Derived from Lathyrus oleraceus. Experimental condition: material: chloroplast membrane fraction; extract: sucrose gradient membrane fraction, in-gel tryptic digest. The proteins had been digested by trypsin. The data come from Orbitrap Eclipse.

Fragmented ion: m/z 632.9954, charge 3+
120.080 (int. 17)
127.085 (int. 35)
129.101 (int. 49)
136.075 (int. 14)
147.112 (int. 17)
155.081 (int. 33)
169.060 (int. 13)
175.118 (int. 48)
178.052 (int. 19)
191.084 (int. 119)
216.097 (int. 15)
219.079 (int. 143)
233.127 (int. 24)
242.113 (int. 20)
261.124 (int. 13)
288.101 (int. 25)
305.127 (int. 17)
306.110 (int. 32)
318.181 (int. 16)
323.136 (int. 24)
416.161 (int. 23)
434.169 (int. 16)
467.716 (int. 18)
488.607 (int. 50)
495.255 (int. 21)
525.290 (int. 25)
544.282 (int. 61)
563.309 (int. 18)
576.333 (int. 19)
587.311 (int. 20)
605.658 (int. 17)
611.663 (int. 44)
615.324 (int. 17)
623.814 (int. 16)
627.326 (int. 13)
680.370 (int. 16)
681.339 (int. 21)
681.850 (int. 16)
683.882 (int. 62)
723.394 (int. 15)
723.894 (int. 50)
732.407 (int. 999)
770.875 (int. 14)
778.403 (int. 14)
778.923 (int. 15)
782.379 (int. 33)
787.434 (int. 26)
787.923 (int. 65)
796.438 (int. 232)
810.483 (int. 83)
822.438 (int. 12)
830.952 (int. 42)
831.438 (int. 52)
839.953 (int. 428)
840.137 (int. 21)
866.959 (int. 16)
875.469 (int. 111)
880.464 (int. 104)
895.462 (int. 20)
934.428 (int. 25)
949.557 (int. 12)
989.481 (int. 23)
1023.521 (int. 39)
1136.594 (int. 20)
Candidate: M(ox)ASQPTNNARPPTVQIR (prob. 0.99)
Elemental formula: C78H133N27O26S; Monoisotopic mass: 1895.9636 Da; Error: +0.4 ppm; Share of listed intensity explained: 75%; Cleavages seen: 8 of 16; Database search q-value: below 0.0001; Protein match: Ras- protein RABD2a (KIW84_033282, A0A9D4XW79); Location: 174-190; Protein's organism: Pisum sativum; Neutral mass: 1895.964 Da
Labelled peaks: b2-CH4SO (155.081) | y1 (175.118) | a2 (191.084) | SQ internal (216.097) | b2 (219.079) | b3-CH4SO (242.113) | b3-H2O (288.101) | b3 (306.110) | b4-H2O (416.161) | b4 (434.169) | y10^2+ (576.333) | p-CH4SO^3+ (611.663) | p-NH3^3+ (627.326) | y12^2+ (683.882) | y13-H2O^2+ (723.394) | y13-NH3^2+ (723.894) | y13^2+ (732.407) | y14-H2O^2+ (787.434) | y14-NH3^2+ (787.923) | y14^2+ (796.438) | y7 (810.483) | y15-H2O^2+ (830.952) | y15-NH3^2+ (831.438) | y15^2+ (839.953) | y16-NH3^2+ (866.959) | y16^2+ (875.469) | y8-NH3 (949.557)